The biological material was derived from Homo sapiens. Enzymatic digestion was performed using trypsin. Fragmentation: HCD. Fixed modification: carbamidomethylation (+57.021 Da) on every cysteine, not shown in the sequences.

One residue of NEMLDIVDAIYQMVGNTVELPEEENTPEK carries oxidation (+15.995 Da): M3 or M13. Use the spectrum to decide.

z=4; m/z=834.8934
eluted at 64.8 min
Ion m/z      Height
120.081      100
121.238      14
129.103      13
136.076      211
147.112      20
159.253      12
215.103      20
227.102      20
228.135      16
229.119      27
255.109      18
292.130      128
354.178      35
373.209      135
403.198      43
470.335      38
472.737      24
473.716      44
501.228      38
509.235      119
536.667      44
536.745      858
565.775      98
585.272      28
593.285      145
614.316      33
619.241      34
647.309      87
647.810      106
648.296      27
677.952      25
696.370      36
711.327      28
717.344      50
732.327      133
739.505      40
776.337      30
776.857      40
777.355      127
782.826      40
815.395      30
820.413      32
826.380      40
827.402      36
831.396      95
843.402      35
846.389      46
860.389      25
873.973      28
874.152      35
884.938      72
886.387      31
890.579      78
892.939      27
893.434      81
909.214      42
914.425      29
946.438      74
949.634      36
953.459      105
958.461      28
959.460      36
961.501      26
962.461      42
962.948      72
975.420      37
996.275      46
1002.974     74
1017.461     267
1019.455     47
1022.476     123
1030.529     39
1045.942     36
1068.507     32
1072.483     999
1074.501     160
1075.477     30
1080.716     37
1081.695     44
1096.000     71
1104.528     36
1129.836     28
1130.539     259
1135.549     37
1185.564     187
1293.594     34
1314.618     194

Answer: M3 (NEM(ox)LDIVDAIYQMVGNTVELPEEENTPEK). Checked against b6 at 732.327, b9 at 1017.461 and b10 at 1130.539: M3 fits, no fit for M13.

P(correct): 99%
What each peak is:
mz,ion
1072.483,y9
536.745,y9²⁺
1017.461,b9
1130.539,b10
136.076,imm. Y
1314.618,y11
1185.564,y10
593.285,y10²⁺
373.209,y3
732.327,b6
292.130,int. YQ
1022.476,y18²⁺
953.459,b9-CH4SO
831.396,b7
946.438,b8
717.344,y6
846.389,y7
975.420,y8
843.402,y15²⁺
1293.594,b11
619.241,b5
958.461,y17²⁺
229.119,y4-NH3²⁺
892.939,y16²⁺
227.102,int. PE
215.103,int. VD
147.112,y1
129.103,y1-H2O